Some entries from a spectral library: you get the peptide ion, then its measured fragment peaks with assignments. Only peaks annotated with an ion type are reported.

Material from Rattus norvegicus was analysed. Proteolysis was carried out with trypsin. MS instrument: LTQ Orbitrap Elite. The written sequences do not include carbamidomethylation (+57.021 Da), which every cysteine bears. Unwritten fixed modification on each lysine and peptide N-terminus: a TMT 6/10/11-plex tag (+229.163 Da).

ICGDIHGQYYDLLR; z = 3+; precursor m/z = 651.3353
110.071 100 (immonium H)
136.076 10 (immonium Y)
158.092 6 (y1-NH3)
175.119 41 (y1)
186.087 5 (int. GQ)
195.088 8 (int. HG)
199.180 3 (int. LL-CO)
227.175 3 (int. LL)
230.170 27 (tag ion)
251.150 6 (int. IH)
271.177 9 (y2-NH3)
288.203 4 (y2)
315.260 6 (a1)
333.087 5 (int. CGD)
343.255 10 (b1)
401.287 24 (y3)
442.160 5 (int. YYD)
463.242 8 (b6++)
491.753 7 (b7++)
503.285 5 (b2)
516.314 5 (y4)
555.781 6 (b8++)
560.307 4 (b3)
582.793 8 (y9++)
637.313 3 (b9++)
675.333 100 (b4)
679.378 9 (y5)
760.421 7 (a5)
788.418 30 (b5)
842.441 14 (y6)
953.476 3 (y7-NH3)
970.498 8 (y7)
1010.493 5 (y8-NH3)
1027.521 46 (y8)
1164.583 7 (y9)
Probability correct: 0.99